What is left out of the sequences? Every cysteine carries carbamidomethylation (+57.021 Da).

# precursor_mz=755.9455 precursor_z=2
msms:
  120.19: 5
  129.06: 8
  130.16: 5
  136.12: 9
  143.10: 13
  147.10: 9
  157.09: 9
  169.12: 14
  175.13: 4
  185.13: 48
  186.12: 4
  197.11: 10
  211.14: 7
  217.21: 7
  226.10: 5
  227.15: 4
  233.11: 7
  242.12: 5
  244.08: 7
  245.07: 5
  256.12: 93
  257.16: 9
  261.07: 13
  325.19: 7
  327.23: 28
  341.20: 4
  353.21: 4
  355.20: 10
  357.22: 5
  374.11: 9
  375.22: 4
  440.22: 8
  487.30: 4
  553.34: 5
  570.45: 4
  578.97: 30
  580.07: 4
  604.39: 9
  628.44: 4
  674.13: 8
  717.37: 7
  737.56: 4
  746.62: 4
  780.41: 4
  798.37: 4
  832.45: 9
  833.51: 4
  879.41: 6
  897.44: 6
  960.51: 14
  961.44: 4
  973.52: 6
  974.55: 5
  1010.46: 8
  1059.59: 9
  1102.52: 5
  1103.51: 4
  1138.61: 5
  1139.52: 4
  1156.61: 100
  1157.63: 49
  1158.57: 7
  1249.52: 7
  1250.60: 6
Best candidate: LAAVPVQDLGSTVIK
Probability correct: 0.99
Modified residues: none | Chemical formula: C68H119N17O21 | Calculated monoisotopic mass: 1509.8766 Da | Precursor mass error: -0.1 ppm | Bond coverage: 9 of 14 | From protein: Acetyl-CoA acetyltransferase, cytosolic (ACAT2, Q9BWD1) | Location: 25-39 | Protein's organism: Homo sapiens | Cleavage: one end was not made by the enzyme | Order not shown by the fragments: L1-A2, G10-I14
Fragment matches: y1-18 = 129.06 | y1 = 147.10 | a2 = 157.09 | b2 = 185.13 | y2-18 = 242.12 | b3 = 256.12 | a4 = 327.23 | y3-18 = 341.20 | b4 = 355.20 | y11^2 = 578.97 | y6 = 604.39 | y12^2 = 628.44 | y7 = 717.37 | y8 = 832.45 | y8 M+1 = 833.51 | y9 = 960.51 | y9 M+1 = 961.44 | y10 = 1059.59 | y11-18 = 1138.61 | y11 = 1156.61 | y11 M+1 = 1157.63

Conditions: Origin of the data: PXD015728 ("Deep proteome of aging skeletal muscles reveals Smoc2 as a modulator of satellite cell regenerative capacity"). Sample source (organism): Homo sapiens. Proteins were proteolysed with trypsin. Acquisition instrument: Orbitrap Fusion Lumos. MS2 resolution: low (0.5 m/z tolerance).